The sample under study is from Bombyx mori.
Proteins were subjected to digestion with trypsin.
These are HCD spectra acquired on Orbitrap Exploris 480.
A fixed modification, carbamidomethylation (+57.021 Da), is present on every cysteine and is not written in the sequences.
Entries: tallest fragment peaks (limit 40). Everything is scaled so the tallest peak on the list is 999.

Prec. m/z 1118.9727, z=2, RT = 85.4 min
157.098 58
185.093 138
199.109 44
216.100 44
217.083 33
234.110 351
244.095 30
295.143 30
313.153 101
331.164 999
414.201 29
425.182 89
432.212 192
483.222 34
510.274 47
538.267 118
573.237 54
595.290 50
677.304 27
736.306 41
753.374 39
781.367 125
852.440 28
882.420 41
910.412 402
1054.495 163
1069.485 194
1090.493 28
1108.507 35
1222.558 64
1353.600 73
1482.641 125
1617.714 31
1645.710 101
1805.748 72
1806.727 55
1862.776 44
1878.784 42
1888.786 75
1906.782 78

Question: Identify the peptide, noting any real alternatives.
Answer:
1. TGEHIGWEPTNMEYCTPSQ (high, 99%)

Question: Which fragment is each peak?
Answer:
- internal PS-CO, 157.098
- internal PS, 185.093
- internal PT, 199.109
- y2-H2O, 216.100
- y2-NH3, 217.083
- y2, 234.110
- y3-H2O, 313.153
- y3, 331.164
- y4-H2O, 414.201
- b4, 425.182
- y4, 432.212
- a5, 510.274
- b5, 538.267
- internal PTNME, 573.237
- b6, 595.290
- b12^2, 677.304
- internal PTNMEY, 736.306
- a7, 753.374
- b7, 781.367
- a8, 882.420
- b8, 910.412
- b10, 1108.507
- b11, 1222.558
- b12, 1353.600
- b13, 1482.641
- a14, 1617.714
- b14, 1645.710
- b15, 1805.748
- a16, 1878.784
- b16-H2O, 1888.786
- b16, 1906.782

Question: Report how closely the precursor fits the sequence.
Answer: Computed m/z 1118.9673, giving +4.8 ppm error.

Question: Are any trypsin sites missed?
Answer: Zero.